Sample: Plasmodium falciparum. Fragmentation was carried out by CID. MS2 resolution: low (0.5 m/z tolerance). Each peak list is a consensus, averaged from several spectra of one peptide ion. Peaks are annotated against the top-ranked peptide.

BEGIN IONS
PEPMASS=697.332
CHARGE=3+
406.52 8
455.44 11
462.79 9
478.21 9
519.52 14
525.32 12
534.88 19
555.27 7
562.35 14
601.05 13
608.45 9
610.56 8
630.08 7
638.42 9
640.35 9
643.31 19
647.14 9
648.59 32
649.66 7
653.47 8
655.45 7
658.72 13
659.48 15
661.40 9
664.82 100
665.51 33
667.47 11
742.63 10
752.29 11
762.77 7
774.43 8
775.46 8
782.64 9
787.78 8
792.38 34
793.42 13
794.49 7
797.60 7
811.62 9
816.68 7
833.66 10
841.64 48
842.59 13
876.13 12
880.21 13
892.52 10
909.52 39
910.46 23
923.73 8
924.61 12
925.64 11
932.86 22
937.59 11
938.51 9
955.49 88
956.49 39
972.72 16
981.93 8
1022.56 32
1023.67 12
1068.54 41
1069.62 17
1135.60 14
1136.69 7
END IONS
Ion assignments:
562.35	y4
792.38	y6 +DD
955.49	y7 +Y
1068.54	y8 +L
534.88	y8^2
655.45	y10^2 +QI
841.64	y13^2 +PFQ
653.47	b5
909.52	b7 +QQ
455.44	b7^2
1022.56	b8 +I
1135.60	b9 +L
876.13	y14-H3PO4^2
406.52	b7-H3PO4^2
924.61	b8-H3PO4
462.79	b8-H3PO4^2
519.52	b9-H3PO4^2
601.05	b10-H3PO4^2
923.73	b15-H3PO4^2
478.21	y7^2 or a4
972.72	b15^2 or y15-H2O^2
664.82	precursor-H3PO4^3
793.42	y6 M+1
910.46	b7 M+1
956.49	y7 M+1
1023.67	b8 M+1
1069.62	y8 M+1
1136.69	b9 M+1
Sequences that fit:
#1 KIS[Phospho]PFQQILYDDFMHK: firm
Molecular formula: C94H141N22O28PS | Share of listed intensity explained: 62%